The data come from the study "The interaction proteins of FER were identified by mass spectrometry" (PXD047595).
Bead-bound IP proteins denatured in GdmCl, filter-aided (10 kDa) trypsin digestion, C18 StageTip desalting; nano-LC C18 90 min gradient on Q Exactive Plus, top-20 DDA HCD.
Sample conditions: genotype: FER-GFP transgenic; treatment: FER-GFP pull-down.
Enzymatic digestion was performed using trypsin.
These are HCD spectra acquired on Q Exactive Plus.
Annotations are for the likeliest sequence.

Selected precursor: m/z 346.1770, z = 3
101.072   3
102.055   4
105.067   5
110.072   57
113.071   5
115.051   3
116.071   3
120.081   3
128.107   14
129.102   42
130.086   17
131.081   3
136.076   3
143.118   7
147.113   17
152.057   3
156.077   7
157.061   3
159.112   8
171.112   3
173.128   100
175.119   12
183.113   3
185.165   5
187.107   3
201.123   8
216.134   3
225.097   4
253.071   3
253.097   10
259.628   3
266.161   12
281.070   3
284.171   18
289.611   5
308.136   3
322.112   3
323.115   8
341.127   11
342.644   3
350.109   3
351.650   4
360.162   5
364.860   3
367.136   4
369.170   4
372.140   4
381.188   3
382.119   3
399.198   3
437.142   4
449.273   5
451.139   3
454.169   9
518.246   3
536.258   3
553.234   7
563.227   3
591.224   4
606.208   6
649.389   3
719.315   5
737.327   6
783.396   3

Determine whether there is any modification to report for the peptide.
Negative.

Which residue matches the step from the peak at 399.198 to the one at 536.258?
A residue mass of 137.059, that of histidine (H), matches the observed gap of 137.060.

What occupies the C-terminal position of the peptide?
K, lysine.

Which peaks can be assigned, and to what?
110.07 [imm(H)] | 129.10 [y1-H2O] | 130.09 [y1-NH3] | 147.11 [y1] | 159.11 [internal-VS-CO] | 173.13 [a2] | 183.11 [b2-H2O] | 187.11 [internal-VS] | 201.12 [b2] | 259.63 [y4-H2O++] | 266.16 [y2-H2O] | 284.17 [y2] | 360.16 [y6-H2O++] | 367.14 [internal-NHD] | 369.17 [y6++] | 381.19 [y3-H2O] | 399.20 [y3] | 454.17 [internal-SNHD] | 518.25 [y4-H2O] | 536.26 [y4] | 719.32 [y6-H2O] | 737.33 [y6]

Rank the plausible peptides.
SIVSNHDHK
Probability: 99%